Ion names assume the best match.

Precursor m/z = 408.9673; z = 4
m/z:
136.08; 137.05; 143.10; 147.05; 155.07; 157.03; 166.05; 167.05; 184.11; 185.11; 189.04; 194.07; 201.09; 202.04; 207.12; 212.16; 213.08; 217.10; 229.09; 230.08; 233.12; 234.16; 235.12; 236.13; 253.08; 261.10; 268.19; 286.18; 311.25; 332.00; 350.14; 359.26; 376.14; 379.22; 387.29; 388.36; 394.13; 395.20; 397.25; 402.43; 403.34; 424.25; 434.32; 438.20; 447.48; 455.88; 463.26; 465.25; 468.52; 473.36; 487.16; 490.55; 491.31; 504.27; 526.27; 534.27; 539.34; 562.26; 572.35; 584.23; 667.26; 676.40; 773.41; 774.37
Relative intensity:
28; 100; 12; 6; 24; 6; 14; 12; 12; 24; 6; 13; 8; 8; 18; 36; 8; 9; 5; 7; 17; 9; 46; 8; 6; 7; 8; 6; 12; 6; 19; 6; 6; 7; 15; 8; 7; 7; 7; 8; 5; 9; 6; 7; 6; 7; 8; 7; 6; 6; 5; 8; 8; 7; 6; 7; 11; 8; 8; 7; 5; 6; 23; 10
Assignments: 136.08 [Imm-Y], 137.05 [y1-H2O], 155.07 [y1], 212.16 [y2], 230.08 [b2], 311.25 [y3], 387.29 [y7++], 424.25 [y4], 455.88 [y8++], 504.27 [y9++], 539.34 [y5], 572.35 [y10++], 676.40 [y6], 773.41 [y7], 774.37 [y7 isotope]
Proposed peptide: NDPYK(+8)PHPHDLVGK(+8)
Confidence in the match: 0.99
PTMs: a heavy SILAC label on K5 and a heavy SILAC label on K14
Elemental formula: C61[13C]12H109N17[15N]4O21
Monoisotopic mass: 1631.8391 Da
Precursor error: +0.6 ppm
Matched intensity: 40%

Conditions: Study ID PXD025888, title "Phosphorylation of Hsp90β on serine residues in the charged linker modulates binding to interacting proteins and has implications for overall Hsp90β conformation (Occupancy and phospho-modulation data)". Taxon: Homo sapiens. Instrument of acquisition: Orbitrap Fusion. Fragment m/z values are accurate only to about 0.5.